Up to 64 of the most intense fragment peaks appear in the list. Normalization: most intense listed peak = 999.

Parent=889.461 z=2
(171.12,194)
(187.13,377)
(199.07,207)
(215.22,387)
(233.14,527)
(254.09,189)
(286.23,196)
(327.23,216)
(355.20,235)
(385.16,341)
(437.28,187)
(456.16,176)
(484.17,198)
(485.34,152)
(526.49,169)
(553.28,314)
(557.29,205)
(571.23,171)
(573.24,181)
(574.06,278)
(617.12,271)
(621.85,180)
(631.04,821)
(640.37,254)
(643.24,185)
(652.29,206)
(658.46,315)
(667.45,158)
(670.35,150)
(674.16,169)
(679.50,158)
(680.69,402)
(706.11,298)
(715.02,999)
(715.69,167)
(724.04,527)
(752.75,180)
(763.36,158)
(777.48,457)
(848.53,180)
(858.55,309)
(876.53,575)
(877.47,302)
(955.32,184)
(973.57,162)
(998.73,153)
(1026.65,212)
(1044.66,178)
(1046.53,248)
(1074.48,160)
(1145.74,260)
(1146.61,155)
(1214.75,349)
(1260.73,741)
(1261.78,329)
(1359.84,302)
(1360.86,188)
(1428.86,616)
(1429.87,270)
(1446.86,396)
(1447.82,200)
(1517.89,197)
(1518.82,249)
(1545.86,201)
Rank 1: LTGMAFRVPTADVSVVD (confidence 99%)
Modified residues: none
Theoretical neutral mass: 1776.9080 Da
Matched intensity: 50%
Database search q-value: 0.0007
Protein match: Glyceraldehyde-3-phosphate dehydrogenase (Ccel_2275, B8I4V8)
Measured neutral mass: 1776.907 Da
Residues the ladder does not order: L1-T2, G3-R7, T10-A11, V16-D17
Fragment ions:
a2	187.13
b2	215.22
y2	233.14
b12(2+)	631.04
y13-H2O(2+)	679.50
b13(2+)	680.69
b14(2+)	724.04
b7	777.48
a8	848.53
b8-H2O	858.55
b8	876.53
b8 M+1	877.47
b9	973.57
b11	1145.74
b11 M+1	1146.61
b12	1260.73
b12 M+1	1261.78
b13	1359.84
b13 M+1	1360.86
b14-H2O	1428.86
b14-H2O M+1	1429.87
b14	1446.86
b14 M+1	1447.82
a15	1517.89
b15	1545.86

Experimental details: Cleavage enzyme: trypsin. The measurements used LTQ Orbitrap Elite as the mass spectrometer and HCD for fragmentation. Fragment m/z values are accurate only to about 0.5.